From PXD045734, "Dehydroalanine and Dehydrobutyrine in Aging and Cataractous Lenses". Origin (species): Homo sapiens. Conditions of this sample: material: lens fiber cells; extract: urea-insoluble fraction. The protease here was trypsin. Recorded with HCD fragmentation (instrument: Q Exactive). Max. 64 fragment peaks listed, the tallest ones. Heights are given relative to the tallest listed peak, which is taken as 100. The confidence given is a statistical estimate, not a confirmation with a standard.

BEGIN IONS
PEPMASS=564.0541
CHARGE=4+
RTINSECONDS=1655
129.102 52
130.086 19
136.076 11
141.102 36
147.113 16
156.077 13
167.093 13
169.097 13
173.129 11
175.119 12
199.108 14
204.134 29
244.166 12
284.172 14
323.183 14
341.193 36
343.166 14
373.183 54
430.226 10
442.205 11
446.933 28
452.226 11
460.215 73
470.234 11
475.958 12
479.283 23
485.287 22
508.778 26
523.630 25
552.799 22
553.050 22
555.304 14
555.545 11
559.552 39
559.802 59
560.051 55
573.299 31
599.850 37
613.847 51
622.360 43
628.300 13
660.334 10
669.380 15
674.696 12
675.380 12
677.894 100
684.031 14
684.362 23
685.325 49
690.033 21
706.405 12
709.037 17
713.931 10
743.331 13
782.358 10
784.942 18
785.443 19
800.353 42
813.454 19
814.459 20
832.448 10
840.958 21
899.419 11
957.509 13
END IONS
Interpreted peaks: 129.102: y1-H2O | 130.086: y1-NH3 | 147.113: y1 | 323.183: y2-H2O | 341.193: y2 | 343.166: y5++ | 373.183: b3 | 430.226: internal KVDS | 442.205: b4-H2O | 452.226: y3-H2O | 460.215: b4 | 470.234: y3 | 485.287: b13+++ | 508.778: b9++ | 523.630: b14+++ | 559.552: precursor-H2O++++ | 559.802: precursor-NH3++++ | 560.051: precursor-NH3++++ M+1 | 573.299: b5 | 613.847: b11++ | 660.334: b6 | 669.380: b12-NH3++ | 677.894: b12++ | 685.325: y5 | 784.942: b14++ | 785.443: b14++ M+1 | 800.353: y6 | 832.448: y14-NH3++ | 840.958: y14++ | 899.419: y7
Candidate sequences:
1. RTDSLSSLRPIKVDSQEH[Carbamidomethyl]K	0.70
Neutral mass: 2252.187 Da